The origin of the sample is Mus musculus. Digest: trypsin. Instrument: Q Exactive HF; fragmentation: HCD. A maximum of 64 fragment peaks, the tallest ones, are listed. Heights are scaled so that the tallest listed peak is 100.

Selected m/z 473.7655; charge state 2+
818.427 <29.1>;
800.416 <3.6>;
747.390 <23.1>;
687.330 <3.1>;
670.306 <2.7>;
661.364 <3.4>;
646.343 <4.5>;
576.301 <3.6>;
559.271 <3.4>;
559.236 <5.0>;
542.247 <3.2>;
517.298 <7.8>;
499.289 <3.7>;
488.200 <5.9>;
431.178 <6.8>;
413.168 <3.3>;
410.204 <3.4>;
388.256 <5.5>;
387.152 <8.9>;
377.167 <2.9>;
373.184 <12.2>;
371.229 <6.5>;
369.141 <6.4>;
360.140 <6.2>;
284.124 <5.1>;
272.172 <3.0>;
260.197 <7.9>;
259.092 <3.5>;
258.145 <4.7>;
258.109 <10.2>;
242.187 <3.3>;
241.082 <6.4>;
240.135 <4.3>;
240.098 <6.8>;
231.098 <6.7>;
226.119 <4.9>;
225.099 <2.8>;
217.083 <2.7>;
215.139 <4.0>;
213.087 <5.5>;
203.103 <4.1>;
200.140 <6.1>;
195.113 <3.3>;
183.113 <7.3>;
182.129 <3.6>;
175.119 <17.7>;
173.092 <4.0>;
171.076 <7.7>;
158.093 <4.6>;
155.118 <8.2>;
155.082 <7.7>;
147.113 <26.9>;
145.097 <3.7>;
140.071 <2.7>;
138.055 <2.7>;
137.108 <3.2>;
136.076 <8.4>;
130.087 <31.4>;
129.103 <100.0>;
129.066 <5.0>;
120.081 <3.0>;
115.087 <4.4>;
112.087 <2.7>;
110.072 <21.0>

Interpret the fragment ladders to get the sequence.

For precursor m/z 473.7655 and charge 2+: neutral mass 945.516 Da.

Reading from the C-terminal end, the y series starts at water plus a proton (19.018):
y1 147.113: +128.095 = K
y2 260.197: +113.084 = L/I
y3 388.256: +128.059 = Q
y4 517.298: +129.042 = E
y5 646.343: +129.045 = E
y6 747.390: +101.047 = T
y7 818.427: +71.037 = A
What remains between the final y ion and the whole peptide (MH+)? 128.10 = K

b ladder (N-terminus first), start = proton (1.007):
b2 200.140: +199.133 = a mass that would fit A + K
b? 559.271: +359.131 = residues left unassigned
b? 687.330: +128.059 = Q
b? 800.416: +113.086 = L/I
The last b ion falls 128.10 short of MH+ minus water, which corresponds to K

The matched peptide is KATEEQLK, calculated mass 945.513 Da. The masses do not tell L from I, so that choice is not read from the ladders.

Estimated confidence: 0.99
Ion assignments: 129.10 y1-18; 130.09 y1-17; 147.11 y1; 182.13 b2-18; 183.11 b2-17; 200.14 b2; 242.19 y2-18; 260.20 y2; 360.14 internal TEE; 369.14 internal EEQ-18; 371.23 y3-17; 387.15 internal EEQ; 388.26 y3; 431.18 internal ATEE; 488.20 internal TEEQ; 499.29 y4-18; 517.30 y4; 542.25 b5-17; 559.27 b5; 646.34 y5; 670.31 b6-17; 687.33 b6; 747.39 y6; 800.42 b7; 818.43 y7